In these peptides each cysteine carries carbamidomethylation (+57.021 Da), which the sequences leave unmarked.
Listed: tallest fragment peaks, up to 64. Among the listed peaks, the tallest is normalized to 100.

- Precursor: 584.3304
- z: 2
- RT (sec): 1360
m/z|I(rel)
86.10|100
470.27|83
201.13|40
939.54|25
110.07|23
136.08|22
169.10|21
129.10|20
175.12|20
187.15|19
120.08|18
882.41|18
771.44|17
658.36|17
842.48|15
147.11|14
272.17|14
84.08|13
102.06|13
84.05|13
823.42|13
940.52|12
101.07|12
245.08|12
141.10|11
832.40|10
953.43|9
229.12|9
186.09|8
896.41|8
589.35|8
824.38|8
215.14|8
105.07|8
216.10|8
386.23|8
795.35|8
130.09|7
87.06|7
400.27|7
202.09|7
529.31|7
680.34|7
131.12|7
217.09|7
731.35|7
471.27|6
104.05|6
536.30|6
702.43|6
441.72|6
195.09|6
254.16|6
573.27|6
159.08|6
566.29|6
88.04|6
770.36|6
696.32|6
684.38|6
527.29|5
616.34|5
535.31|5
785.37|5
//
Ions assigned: 86.10 is immonium L/I, 470.27 is y8^2, 201.13 is a2, 939.54 is y8, 169.10 is PA internal, 175.12 is y1, 771.44 is y6, 658.36 is y5, 842.48 is y7, 272.17 is y2, 84.08 is immonium K-NH3, 102.06 is immonium E, 84.05 is immonium E-H2O, 141.10 is PA-CO internal, 229.12 is b2, 386.23 is y6^2, 400.27 is y3, 529.31 is y4, 88.04 is a1
Candidate peptides:
1. DLPALEEKPR (prob. 99%)
PTMs: none; Precursor error: +14.3 ppm; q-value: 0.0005; Protein match: Heat shock 70 kDa protein 4 (HSPA4, P34932); Protein positions: 187-196; Taxon: Homo sapiens; Precursor neutral mass: 1166.646 Da; Specificity: one end was not made by the enzyme

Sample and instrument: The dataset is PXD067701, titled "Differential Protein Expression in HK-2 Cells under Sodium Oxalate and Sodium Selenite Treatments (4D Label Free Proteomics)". Species of origin: Homo sapiens. Conditions of this sample: strain: HK-2; material: cells. Proteolytic enzyme: trypsin. The instrument in this experiment was Q Exactive; ions were fragmented by HCD.